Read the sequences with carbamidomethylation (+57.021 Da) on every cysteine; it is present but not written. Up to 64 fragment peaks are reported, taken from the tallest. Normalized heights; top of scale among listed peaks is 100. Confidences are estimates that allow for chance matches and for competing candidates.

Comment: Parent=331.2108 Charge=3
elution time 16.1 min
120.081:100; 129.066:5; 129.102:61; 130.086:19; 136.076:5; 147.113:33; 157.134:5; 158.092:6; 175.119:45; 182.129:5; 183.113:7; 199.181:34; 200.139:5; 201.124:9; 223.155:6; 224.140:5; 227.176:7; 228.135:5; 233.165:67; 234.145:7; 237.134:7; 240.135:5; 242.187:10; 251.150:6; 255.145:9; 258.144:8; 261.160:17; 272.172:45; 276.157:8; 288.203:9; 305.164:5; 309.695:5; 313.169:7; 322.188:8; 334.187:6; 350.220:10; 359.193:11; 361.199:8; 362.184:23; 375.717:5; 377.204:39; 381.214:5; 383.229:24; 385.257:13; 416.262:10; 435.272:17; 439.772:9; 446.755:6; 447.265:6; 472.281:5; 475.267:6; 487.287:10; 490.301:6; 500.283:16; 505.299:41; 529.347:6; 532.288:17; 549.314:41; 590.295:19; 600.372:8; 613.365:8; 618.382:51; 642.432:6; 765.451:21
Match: LLFLKTEK, confident, 99%
Elemental formula: C48H82N10O12; Error: -0.8 ppm; Matched intensity: 58%; Backbone bonds with an ion: 7 of 7; Source protein: Ribosomal L1 domain-containing protein 1 (Rsl1d1, Q8BVY0); Location: 249-256; Organism: Mus musculus; Measured neutral mass: 990.611 Da; Residues whose order the peaks leave open: none
Peak labels: 120.081 (Imm-F), 129.102 (y1-H2O), 130.086 (y1-NH3), 147.113 (y1), 199.181 (a2), 227.176 (b2), 233.165 (int. LF-CO), 242.187 (int. LK), 258.144 (y2-H2O), 261.160 (int. LF), 276.157 (y2), 309.695 (y5²⁺), 359.193 (y3-H2O), 377.204 (y3), 383.229 (y6²⁺), 439.772 (y7²⁺), 472.281 (int. LKTE), 487.287 (y4-H2O), 490.301 (int. FLKT), 505.299 (y4), 600.372 (y5-H2O), 618.382 (y5), 765.451 (y6)

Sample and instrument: Organism of origin: Mus musculus. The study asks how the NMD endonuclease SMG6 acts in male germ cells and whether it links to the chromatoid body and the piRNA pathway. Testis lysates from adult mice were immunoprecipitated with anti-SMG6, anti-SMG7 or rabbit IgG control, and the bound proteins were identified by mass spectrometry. Recorded for this sample: material: chromatoid body from testis; genotype: control (Smg6 floxed, Ngn3-Cre negative); extract: DDX4 immunoprecipitation (chromatoid body isolation). Digestion enzyme: trypsin. Instrument: LTQ Orbitrap Elite (fragmentation by HCD).